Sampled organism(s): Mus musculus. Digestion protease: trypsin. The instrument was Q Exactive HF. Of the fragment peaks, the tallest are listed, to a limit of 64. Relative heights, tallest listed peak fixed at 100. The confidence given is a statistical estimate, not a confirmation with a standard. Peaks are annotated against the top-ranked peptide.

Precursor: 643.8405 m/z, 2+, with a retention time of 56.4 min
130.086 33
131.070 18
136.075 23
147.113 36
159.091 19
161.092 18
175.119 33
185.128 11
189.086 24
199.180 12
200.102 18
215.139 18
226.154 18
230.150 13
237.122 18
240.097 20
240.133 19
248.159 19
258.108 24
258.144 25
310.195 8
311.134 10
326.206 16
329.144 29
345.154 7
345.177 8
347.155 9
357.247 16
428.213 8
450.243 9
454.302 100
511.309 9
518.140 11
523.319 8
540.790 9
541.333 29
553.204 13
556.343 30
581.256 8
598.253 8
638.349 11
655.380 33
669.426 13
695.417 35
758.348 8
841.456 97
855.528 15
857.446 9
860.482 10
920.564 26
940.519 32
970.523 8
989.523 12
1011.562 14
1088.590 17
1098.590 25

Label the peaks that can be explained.
147.113 -> y1 +K, 357.247 -> y3 +PL, 454.302 -> y4 +P, 541.333 -> y5 +S, 655.380 -> y6 +N, 841.456 -> y7 +W, 940.519 -> y8 +V, 1011.562 -> y9 +A, 1098.590 -> y10 +S, 189.086 -> b2 +TS, 347.155 -> b4 +SA, 130.086 -> y1-NH3, 523.319 -> y5-H2O, 638.349 -> y6-NH3, 540.790 -> y10-H2O++, 258.108 -> b3-H2O, 329.144 -> b4-H2O, 428.213 -> b5-H2O, 161.092 -> a2, 240.133 -> SAV-H2O internal, 258.144 -> SAV internal, 345.177 -> SSAV internal, 159.091 -> imm(W)

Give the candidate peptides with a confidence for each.
TSSAVWNSPPLK
P(correct): 0.99

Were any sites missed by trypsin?
No.

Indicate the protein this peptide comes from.
Inner centromere protein (Incenp, Q9WU62), residues 860 to 871.